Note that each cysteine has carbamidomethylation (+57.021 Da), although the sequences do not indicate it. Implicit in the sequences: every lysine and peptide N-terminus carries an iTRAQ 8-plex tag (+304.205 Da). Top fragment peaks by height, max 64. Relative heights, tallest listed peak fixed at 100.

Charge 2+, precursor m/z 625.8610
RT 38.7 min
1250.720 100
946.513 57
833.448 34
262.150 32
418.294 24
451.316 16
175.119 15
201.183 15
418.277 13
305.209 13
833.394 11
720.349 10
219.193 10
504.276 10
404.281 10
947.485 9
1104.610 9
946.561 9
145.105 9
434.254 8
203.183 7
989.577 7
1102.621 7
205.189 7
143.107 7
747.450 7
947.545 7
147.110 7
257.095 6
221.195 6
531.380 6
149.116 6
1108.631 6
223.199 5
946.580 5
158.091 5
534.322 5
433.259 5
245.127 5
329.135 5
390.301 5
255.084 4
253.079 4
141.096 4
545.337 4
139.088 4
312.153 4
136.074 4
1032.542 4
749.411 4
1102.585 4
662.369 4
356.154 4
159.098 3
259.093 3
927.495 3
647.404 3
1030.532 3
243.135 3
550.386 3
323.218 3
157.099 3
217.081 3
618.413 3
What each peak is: 158.091: y1-NH3, 175.119: y1, 245.127: y2-NH3, 262.150: y2, 390.301: a1, 418.294: b1, 504.276: y4, 618.413: a3, 747.450: b4, 989.577: b6, 1250.720: precursor
Call: LEVTELSR (prob. 95%)
Monoisotopic mass: 1249.7185 Da
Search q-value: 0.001
Source protein: Basal body-orientation factor 1 (BBOF1, A0ABI8A992)
Location: 43-50
Organism: Felis catus
Observed mass: 1249.707 Da
Residues whose order the peaks leave open: E2-T4, E5-L6

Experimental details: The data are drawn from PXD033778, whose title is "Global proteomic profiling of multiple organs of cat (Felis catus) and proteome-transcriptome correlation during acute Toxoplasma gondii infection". Species of origin: Felis catus. The sample: time: 7 days post-infection. Digestion enzyme: trypsin. The instrument was TripleTOF 5600.